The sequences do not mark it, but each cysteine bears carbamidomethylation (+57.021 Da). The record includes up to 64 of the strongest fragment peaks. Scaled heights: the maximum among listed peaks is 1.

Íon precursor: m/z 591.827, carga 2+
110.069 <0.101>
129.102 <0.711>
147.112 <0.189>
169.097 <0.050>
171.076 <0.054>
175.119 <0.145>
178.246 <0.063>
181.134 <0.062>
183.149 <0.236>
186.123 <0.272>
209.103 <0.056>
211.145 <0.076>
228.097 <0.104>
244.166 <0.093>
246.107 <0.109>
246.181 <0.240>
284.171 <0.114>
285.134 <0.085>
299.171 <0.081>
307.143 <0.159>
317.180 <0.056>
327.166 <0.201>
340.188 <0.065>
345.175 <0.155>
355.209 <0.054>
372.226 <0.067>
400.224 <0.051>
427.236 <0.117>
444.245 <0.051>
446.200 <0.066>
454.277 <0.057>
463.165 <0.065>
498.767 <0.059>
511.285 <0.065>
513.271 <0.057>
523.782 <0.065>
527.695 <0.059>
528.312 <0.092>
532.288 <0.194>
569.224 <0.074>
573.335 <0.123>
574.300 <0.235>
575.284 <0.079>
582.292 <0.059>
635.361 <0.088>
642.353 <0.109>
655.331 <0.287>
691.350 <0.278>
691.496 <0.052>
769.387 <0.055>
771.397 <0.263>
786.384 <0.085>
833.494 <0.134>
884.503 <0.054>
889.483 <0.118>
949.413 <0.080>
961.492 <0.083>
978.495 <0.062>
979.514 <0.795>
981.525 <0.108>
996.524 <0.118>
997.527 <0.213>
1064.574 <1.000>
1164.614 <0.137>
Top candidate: GKP(+15.99)IETSVAHK (confidence 90%)
Elemental formula: C51H87N15O17; Monoisotopic mass: 1181.6404 Da; Explained intensity: 31%; Order not fixed by the main ion series: G1-K2, E5-S7
Marked peaks:
* 147.112 = y1 +K
* 284.171 = y2 +H
* 355.209 = y3 +A
* 454.277 = y4 +V
* 771.397 = y7 +ETS
* 997.527 = y9 +P(+15.99)I
* 186.123 = b2 +GK
* 299.171 = b3 +P(+15.99)
* 129.102 = y1-H2O
* 979.514 = y9-H2O
* 169.097 = b2-NH3
* 110.069 = imm. H

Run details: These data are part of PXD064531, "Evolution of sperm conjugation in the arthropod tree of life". Recorded for this sample: organism: Cuerna striata; material: spermatostyles (pooled from several males); extract: SDS-PAGE gel slice, in-gel tryptic digest; fraction: gel slice 2. The digesting enzyme was trypsin. The measurements were made on Orbitrap Fusion Lumos.